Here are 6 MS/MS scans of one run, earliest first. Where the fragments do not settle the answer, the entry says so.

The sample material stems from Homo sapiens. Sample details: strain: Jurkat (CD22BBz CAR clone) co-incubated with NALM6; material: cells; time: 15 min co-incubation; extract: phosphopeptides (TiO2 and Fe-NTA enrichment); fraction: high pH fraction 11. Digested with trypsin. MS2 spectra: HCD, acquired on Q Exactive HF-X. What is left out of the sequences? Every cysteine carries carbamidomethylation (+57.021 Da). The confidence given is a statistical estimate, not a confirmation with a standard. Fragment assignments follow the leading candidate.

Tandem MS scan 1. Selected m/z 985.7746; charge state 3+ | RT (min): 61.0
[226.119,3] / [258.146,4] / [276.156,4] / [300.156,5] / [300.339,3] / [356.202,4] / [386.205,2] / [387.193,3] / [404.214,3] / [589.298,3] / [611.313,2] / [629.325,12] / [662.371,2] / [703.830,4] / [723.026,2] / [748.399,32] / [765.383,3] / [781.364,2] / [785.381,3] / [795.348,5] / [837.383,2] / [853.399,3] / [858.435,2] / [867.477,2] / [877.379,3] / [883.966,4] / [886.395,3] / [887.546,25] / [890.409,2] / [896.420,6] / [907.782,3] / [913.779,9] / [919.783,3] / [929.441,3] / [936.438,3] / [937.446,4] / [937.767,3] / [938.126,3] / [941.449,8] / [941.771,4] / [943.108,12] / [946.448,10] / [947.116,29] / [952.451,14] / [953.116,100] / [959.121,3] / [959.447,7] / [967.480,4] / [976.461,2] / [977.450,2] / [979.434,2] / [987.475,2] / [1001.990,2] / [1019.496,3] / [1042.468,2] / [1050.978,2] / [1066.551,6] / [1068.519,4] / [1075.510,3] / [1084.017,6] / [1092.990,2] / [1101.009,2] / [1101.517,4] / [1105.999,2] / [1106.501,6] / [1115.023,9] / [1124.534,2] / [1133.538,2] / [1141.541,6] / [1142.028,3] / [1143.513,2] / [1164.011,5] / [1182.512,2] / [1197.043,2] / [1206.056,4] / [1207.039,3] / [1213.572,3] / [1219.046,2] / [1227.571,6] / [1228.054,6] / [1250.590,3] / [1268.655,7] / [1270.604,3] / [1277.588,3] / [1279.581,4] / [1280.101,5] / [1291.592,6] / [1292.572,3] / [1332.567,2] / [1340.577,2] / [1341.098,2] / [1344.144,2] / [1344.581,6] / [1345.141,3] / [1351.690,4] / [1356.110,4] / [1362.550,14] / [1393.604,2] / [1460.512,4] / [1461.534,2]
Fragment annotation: 276.156: y2 +EK; 404.214: y3 +Q; 629.325: y5 +PQ; 858.435: y7 +TQ; 987.475: y8 +E; 1268.655: y11 +PAL; 748.399: y13++ +AR; 883.966: y15++ +RD; 300.156: b3 +GIE; 1460.512: b12; 1164.011: b20++; 1340.577: b23++ +PQQ; 258.146: y2-H2O; 386.205: y3-H2O; 387.193: y3-NH3; 611.313: y5-H2O; 1019.496: y18-H3PO4++; 1084.017: y19-H3PO4++; 1141.541: y20-H3PO4++; 1206.056: y21-H3PO4++; 1279.581: y22-H3PO4++; 1362.550: b12-H3PO4; 795.348: b14-H3PO4++; 1050.978: b19-H3PO4++; 1115.023: b20-H3PO4++; 1227.571: b22-H3PO4++; 1291.592: b23-H3PO4++; 1356.110: b24-H3PO4++; 953.116: precursor-H3PO4+++; 226.119: internal QP
Putative peptide: GIEFEDES[+79.9663]SDRDARPALETQPQQEK
Certainty: 55%
Close rivals: GIEFEDESS[+79.9663]DRDARPALETQPQQEK (confidence 45%)
The doubt is over which residue is modified.
Protein: Soluble lamin-associated protein of 75 kDa (FAM169A, Q9Y6X4) | Protein's organism: Homo sapiens | Measured neutral mass: 2954.302 Da

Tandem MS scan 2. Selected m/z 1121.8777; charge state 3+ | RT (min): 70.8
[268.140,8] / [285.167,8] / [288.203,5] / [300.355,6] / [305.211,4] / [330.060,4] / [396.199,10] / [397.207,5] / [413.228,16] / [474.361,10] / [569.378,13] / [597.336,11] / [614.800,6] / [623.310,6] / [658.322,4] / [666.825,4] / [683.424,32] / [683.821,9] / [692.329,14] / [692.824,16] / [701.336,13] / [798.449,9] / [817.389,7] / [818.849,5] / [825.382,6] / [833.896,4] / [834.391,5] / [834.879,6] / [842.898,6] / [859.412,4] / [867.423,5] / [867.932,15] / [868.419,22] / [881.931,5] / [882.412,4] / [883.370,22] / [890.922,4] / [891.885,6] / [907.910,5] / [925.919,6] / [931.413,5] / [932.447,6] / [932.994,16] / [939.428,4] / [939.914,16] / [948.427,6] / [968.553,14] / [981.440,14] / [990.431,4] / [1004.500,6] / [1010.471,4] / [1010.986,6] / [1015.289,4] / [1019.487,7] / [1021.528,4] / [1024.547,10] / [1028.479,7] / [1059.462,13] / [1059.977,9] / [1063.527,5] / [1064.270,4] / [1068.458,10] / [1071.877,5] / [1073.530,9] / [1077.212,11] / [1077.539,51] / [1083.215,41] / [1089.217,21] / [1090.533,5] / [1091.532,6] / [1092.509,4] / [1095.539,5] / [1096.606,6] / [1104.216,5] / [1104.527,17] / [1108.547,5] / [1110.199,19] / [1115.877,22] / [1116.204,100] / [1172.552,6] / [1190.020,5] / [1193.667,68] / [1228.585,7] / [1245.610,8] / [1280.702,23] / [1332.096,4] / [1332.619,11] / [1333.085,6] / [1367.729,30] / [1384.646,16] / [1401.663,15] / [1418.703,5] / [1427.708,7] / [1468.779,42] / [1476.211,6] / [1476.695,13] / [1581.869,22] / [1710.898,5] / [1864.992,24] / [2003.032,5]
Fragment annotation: 288.203: y2 +LR; 569.378: y5 +PAL; 683.424: y6 +N; 798.449: y7 +D; 968.553: y9 +GL; 1096.606: y10 +Q; 1193.667: y11 +P; 597.336: y11++; 1280.702: y12 +S; 1367.729: y13 +S; 1468.779: y14 +T; 1581.869: y15 +I; 1710.898: y16 +E; 1864.992: y18 +PG; 932.994: y18++; 1476.211: y28++; 285.167: b2 +QR; 413.228: b3 +Q; 1021.528: b9; 1108.547: b10 +S; 1245.610: b11 +H; 623.310: b11++; 666.825: b12++ +S; 891.885: b16++; 948.427: b17++ +I; 268.140: b2-NH3; 396.199: b3-NH3; 1004.500: b9-NH3; 1090.533: b10-H2O; 1091.532: b10-NH3; 1228.585: b11-NH3; 614.800: b11-NH3++; 1401.663: b13-H3PO4; 701.336: b13-H3PO4++; 818.849: b15-NH3++; 842.898: b16-H3PO4++; 883.370: b16-NH3++; 939.428: b17-H2O++; 939.914: b17-NH3++; 990.431: b18-NH3++; 1190.020: b22-NH3++; 1332.096: b25-H2O++; 1089.217: precursor-H3PO4+++; 1115.877: precursor-H2O+++; 1116.204: precursor-NH3+++; 397.207: internal PGEI
Putative peptide: QRQPPGTQQSHSS[+79.9663]PGEITSSPQGLDNPALLR
Certainty: 98%
Chemical formula: C137H224N45O52P | Backbone bonds with an ion: 19 of 30 | Protein: Protein DDI1 homolog 2 (DDI2, Q5TDH0) | Protein's organism: Homo sapiens | Measured neutral mass: 3362.611 Da

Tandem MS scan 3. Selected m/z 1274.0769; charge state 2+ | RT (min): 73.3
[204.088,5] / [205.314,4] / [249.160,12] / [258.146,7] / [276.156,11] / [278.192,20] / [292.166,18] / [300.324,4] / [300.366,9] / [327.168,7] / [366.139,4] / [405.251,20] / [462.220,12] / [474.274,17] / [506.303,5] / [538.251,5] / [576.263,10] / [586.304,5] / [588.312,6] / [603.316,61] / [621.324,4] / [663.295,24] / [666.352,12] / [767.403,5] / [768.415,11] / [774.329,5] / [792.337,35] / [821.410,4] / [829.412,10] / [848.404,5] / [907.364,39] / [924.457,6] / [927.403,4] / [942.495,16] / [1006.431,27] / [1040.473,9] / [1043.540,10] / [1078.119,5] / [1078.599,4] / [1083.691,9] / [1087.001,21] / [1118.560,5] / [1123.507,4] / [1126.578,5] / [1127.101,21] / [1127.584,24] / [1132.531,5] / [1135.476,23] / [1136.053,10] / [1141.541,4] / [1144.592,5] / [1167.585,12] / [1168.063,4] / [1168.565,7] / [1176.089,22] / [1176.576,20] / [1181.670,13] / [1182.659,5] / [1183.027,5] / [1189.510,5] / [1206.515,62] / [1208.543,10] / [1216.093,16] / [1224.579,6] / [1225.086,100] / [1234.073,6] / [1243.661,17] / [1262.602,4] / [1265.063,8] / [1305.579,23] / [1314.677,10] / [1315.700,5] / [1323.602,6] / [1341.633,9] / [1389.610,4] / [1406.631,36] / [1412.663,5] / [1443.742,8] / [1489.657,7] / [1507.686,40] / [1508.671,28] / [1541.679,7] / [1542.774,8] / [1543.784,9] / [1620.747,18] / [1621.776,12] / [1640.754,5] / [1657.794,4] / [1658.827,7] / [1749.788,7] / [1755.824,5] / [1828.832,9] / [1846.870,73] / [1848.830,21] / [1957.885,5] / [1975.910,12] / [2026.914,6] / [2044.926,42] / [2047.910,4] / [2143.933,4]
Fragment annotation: 276.156: y2 +EK; 462.220: y4 +GE; 576.263: y5 +N; 663.295: y6 +S; 792.337: y7 +E; 907.364: y8 +D; 1006.431: y9 +V; 1135.476: y10 +E; 1206.515: y11 +A; 1305.579: y12 +V; 1406.631: y13 +T; 1507.686: y14 +T; 1620.747: y15 +L; 1749.788: y16 +E; 1846.870: y17 +P; 1975.910: y18 +E; 405.251: b3 +LYK; 1040.473: b8; 1341.633: b11 +TTV; 1412.663: b12 +A; 1755.824: b15 +EVD; 258.146: y2-H2O; 774.329: y7-H2O; 1389.610: y13-NH3; 1489.657: y14-H2O; 1828.832: y17-H2O; 1957.885: y18-H2O; 2044.926: y19-H3PO4; 1087.001: y20-H3PO4++; 474.274: b4-H3PO4; 603.316: b5-H3PO4; 829.412: b7-H3PO4; 942.495: b8-H3PO4; 1043.540: b9-H3PO4; 1123.507: b9-H2O; 1144.592: b10-H3PO4; 1243.661: b11-H3PO4; 1443.742: b13-H3PO4; 249.160: a2; 1225.086: precursor-H3PO4++; 1265.063: precursor-H2O++; 292.166: internal YK
Putative peptide: LYKS[+79.9663]EPELTTVAEVDESNGEEK
Certainty: 99%
Chemical formula: C105H168N25O46P | Backbone bonds with an ion: 17 of 21 | Protein: Pleckstrin homology domain-containing family A member 5 (PLEKHA5, Q9HAU0) | Protein's organism: Homo sapiens | Measured neutral mass: 2546.139 Da

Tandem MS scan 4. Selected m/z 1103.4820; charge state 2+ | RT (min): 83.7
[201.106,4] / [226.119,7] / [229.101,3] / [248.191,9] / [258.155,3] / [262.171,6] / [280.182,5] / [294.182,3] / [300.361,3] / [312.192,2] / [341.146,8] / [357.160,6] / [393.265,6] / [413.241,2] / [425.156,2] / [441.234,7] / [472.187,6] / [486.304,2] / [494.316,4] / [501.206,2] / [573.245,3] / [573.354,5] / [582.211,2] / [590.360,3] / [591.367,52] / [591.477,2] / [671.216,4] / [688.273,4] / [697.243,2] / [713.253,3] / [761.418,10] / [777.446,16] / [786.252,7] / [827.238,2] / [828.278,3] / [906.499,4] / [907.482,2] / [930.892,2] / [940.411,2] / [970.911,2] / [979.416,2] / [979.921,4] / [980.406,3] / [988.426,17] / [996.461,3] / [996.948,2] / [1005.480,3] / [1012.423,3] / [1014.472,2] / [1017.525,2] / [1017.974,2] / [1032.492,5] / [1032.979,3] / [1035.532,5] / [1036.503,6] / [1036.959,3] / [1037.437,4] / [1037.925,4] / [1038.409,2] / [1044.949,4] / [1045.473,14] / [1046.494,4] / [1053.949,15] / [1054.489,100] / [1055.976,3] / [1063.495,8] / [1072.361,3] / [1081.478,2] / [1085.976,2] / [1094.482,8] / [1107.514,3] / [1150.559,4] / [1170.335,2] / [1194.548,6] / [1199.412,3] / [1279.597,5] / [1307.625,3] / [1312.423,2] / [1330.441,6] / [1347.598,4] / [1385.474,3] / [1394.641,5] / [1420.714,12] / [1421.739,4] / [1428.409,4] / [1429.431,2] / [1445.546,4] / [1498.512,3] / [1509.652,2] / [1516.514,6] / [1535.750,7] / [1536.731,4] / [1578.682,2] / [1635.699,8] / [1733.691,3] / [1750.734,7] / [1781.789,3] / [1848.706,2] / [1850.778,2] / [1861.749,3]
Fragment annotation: 486.304: y4; 761.418: y7 +TSS; 1107.514: y10 +ACD; 1194.548: y11 +S; 1307.625: y12 +L; 1420.714: y13 +L; 1535.750: y14 +D; 1781.789: y16 +MD; 258.155: b2 +TR; 425.156: b3 +S[+79.9663]; 671.216: b5 +MD; 786.252: b6 +D; 1012.423: b8 +LL; 1445.546: b12; 573.245: b5-H3PO4; 688.273: b6-H3PO4; 1054.489: precursor-H3PO4++; 1094.482: precursor-H2O++; 294.182: internal PLT-H2O; 312.192: internal PLT
Putative peptide: TRS[+79.9663]MDDLLSACDTSSPLTR
Certainty: 70%
Close rivals: T[+79.9663]RSMDDLLSACDTSSPLTR (confidence 25%)
The doubt is over which residue is modified.
Protein: Phosphatidylinositol-3,5-bisphosphate 3-phosphatase MTMR4 (MTMR4, Q9NYA4) | Protein's organism: Homo sapiens | Measured neutral mass: 2204.949 Da

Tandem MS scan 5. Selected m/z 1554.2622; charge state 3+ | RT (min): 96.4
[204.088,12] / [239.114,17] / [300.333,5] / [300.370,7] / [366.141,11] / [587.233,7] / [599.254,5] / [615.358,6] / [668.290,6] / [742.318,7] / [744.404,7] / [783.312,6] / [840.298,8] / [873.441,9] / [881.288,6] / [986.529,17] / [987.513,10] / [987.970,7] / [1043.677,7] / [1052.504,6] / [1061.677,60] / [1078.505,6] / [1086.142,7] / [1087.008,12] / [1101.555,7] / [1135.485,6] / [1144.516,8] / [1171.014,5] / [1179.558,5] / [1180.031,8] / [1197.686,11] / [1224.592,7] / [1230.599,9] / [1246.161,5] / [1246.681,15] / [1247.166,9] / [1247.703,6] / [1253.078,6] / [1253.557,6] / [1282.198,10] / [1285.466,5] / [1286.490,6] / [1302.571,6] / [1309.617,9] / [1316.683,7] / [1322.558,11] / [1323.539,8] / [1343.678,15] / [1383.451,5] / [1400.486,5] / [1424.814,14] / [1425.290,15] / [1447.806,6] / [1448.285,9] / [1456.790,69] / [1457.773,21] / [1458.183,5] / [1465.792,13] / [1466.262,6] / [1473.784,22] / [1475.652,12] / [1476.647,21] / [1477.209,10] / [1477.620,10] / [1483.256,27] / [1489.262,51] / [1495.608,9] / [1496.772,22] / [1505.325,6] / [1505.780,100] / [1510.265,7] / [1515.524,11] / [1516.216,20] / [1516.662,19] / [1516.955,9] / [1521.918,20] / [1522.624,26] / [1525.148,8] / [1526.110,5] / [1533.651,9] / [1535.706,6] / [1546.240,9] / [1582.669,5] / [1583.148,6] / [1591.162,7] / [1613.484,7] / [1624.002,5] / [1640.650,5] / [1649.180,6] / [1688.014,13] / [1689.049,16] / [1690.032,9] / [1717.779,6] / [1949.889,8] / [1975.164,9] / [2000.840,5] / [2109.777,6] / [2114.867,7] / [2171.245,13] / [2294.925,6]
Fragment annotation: 615.358: y5; 744.404: y6 +E; 873.441: y7 +E; 986.529: y8 +I; 1101.555: y9 +D; 1230.599: y10 +E; 1343.678: y11 +I; 1135.485: y18++; 239.114: b2 +HT; 599.254: b5 +TQM; 881.288: b7 +S[+79.9663]D; 1383.451: b11; 1613.484: b13 +DD; 1253.078: y21-H3PO4++; 1309.617: y22-H3PO4++; 1475.652: y25-H3PO4++; 668.290: b6-H3PO4; 783.312: b7-H3PO4; 1285.466: b11-H3PO4; 1400.486: b12-H3PO4; 1515.524: b13-H3PO4
Putative peptide: HTTQMS[+79.9663]DEEEDDDGCDLFADS[+79.9663]EKEEEDIEDIEENTRPK
Certainty: 80%
Close rivals: HTT[+79.9663]QMSDEEEDDDGCDLFADS[+79.9663]EKEEEDIEDIEENTRPK (confidence 10%)
The doubt is over which residue is modified.
Measured neutral mass: 4659.765 Da

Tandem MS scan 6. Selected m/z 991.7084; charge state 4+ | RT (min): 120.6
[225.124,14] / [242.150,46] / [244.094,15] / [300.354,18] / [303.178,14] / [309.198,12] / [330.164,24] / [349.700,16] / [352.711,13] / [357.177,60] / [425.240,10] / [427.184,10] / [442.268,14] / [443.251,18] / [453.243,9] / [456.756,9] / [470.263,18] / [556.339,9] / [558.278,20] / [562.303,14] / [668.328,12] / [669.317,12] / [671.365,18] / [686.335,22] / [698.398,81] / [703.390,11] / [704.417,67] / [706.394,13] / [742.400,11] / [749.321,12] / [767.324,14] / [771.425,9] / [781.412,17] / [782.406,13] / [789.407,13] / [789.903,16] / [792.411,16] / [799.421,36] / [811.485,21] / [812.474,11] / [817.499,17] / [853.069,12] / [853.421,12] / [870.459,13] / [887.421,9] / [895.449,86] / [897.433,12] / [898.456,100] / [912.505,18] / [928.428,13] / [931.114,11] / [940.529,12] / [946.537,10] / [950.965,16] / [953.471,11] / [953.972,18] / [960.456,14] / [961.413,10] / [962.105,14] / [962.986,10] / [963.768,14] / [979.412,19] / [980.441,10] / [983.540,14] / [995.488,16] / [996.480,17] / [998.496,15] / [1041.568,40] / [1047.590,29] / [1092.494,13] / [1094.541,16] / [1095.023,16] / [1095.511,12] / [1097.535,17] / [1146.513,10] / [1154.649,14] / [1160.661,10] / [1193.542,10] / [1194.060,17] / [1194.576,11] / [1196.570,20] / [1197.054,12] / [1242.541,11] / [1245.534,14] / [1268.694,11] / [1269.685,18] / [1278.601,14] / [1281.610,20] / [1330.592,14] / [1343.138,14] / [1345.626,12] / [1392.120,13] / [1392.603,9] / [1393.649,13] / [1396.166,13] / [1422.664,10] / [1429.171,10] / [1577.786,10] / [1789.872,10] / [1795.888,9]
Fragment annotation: 303.178: y3 +AGR; 698.398: y7; 349.700: y7++; 811.485: y8 +L; 940.529: y9 +E; 1041.568: y10 +T; 1154.649: y11 +I; 1268.694: y12 +N; 703.390: y13++ +H; 1577.786: y15 +GD; 789.407: y15++; 1789.872: y17 +PD; 895.449: y17++; 995.488: y19++ +AE; 242.150: b2 +LQ; 357.177: b3 +D; 470.263: b4 +I; 686.335: b6 +SE; 799.421: b7 +L; 912.505: b8 +L; 983.540: b9 +A; 1269.685: b13; 950.965: y18-H2O++; 1242.541: y23-H3PO4++; 225.124: b2-NH3; 668.328: b6-H2O; 669.317: b6-NH3; 781.412: b7-H2O; 782.406: b7-NH3; 442.268: a4; 771.425: a7; 330.164: internal ISE; 427.184: internal EAEP; 443.251: internal ISEL; 789.903: y15++ isotope
Putative peptide: LQDISELLATGAGLS[+79.9663]ES[+79.9663]EAEPDGDHNITELPQAVAGR
Certainty: 90%
Close rivals: LQDISELLAT[+79.9663]GAGLS[+79.9663]ESEAEPDGDHNITELPQAVAGR (confidence 5%)
The doubt is over which residue is modified.
Chemical formula: C160H261N45O68P2 | Backbone bonds with an ion: 19 of 36 | Protein: Suppressor of SWI4 1 homolog (PPAN, Q9NQ55) | Protein's organism: Homo sapiens | Measured neutral mass: 3962.804 Da